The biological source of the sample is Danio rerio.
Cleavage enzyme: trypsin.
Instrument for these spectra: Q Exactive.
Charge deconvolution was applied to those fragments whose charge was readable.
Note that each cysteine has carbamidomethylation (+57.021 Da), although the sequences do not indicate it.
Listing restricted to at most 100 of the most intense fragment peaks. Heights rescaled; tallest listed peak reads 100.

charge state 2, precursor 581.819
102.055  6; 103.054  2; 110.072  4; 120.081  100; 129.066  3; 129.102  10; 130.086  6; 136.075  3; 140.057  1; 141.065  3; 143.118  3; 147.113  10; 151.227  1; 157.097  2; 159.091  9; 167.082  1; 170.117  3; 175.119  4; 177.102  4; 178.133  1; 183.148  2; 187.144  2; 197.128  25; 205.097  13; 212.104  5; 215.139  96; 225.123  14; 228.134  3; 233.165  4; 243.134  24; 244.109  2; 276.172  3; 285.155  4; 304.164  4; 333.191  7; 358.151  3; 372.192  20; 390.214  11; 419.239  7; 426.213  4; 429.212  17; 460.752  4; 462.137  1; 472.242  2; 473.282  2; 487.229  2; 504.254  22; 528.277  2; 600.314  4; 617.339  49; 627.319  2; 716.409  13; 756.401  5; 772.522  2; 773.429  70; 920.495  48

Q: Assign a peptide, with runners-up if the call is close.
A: {"ELFGVLNGWK": 0.99}

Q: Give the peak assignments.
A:
120.081 → imm. F
215.139 → a2
773.429 → b7
617.339 → y5
920.495 → y8
243.134 → b2
504.254 → y4
372.192 → b3-H2O
429.212 → b4-H2O
225.123 → b2-H2O
716.409 → y6
205.097 → int(FG)
390.214 → y3
129.102 → y1-H2O
147.113 → y1
159.091 → imm. W
333.191 → y2
102.055 → a1
130.086 → y1-NH3
756.401 → b7-NH3
460.752 → y8(2+)
177.102 → int(FG-CO)
285.155 → int(LNG)
600.314 → y5-NH3
304.164 → int(FGV)
228.134 → int(LN)
358.151 → int(NGW)
157.097 → int(GV)
487.229 → y4-NH3
244.109 → int(GW)
528.277 → b5-H2O

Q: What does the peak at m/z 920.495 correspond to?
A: Assignment for m/z 920.495: y8, i.e. the last 8 residues (FGVLNGWK), charge 1+.

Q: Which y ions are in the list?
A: y1, y2, y3, y4, y5, y6 and y8.